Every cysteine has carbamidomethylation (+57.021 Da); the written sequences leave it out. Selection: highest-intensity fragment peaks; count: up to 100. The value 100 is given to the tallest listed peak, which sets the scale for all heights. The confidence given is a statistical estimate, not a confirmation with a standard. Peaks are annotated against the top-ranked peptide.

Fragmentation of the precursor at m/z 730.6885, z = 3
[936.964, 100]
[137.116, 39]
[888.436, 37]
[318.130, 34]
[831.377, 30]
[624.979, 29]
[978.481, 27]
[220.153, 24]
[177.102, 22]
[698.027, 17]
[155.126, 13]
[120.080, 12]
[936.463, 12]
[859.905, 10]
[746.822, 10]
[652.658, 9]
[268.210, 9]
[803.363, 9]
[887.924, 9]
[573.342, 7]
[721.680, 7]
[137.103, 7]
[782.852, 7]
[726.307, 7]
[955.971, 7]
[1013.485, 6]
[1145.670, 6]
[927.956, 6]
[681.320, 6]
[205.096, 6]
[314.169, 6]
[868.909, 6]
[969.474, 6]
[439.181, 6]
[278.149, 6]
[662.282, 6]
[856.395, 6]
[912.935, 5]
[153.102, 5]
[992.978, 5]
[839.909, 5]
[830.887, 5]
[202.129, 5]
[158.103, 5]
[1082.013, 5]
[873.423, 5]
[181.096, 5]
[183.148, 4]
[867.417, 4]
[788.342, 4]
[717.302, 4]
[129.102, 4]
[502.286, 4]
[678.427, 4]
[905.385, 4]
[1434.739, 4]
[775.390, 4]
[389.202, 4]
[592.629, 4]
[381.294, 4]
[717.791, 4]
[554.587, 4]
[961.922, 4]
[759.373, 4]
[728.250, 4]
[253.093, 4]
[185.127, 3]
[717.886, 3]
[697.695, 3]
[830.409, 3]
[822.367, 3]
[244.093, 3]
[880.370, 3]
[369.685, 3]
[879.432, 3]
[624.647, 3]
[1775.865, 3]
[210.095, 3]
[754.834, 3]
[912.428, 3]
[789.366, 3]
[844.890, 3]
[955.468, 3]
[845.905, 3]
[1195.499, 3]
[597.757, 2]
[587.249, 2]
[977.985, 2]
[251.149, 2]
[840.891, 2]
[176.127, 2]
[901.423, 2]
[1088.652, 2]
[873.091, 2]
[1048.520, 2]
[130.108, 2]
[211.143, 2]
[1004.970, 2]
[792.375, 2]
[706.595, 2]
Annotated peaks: 155.126 (y1), 268.210 (y2), 381.294 (y3), 678.427 (y6), 1088.652 (y9), 1145.670 (y10), 573.342 (y10(2+)), 1434.739 (y12), 775.390 (y13(2+)), 839.909 (y14(2+)), 1775.865 (y15), 888.436 (y15(2+)), 592.629 (y15(3+)), 936.964 (y16(2+)), 624.979 (y16(3+)), 318.130 (b2), 905.385 (b15(2+)), 961.922 (b16(2+)), 137.116 (y1-H2O), 879.432 (y15-H2O(2+)), 927.956 (y16-H2O(2+)), 978.481 (y17-H3PO4(2+)), 220.153 (b2-H3PO4), 856.395 (b15-H3PO4(2+)), 912.935 (b16-H3PO4(2+)), 969.474 (b17-H3PO4(2+)), 698.027 (prec-H3PO4(3+)), 314.169 (internal-AEI), 439.181 (internal-PPED), 728.250 (internal-PPEDCE), 120.080 (F immonium)
Top candidate: K[+8.0142]T[+79.9663]PPEDCEGPFR[+10.0083]PAEILK[+8.0142] [99%]
Modified residues: a heavy SILAC label on K1, phosphorylation on T2, a heavy SILAC label on R12 and a heavy SILAC label on K18
Elemental formula: C74[13C]18H147N16[15N]8O32PS
Cleavages seen: 11 of 17
Observed mass: 2189.044 Da
Order not shown by the fragments: K1-T2, C7-E8, P10-R12, P13-E15

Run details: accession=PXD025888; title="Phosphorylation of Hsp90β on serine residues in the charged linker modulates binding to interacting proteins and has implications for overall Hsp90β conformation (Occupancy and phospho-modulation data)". Biological source: Homo sapiens. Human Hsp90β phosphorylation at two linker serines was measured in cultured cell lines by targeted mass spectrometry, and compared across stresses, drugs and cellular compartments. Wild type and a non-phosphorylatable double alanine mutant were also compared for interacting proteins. Measurements were performed with Orbitrap Fusion as the instrument.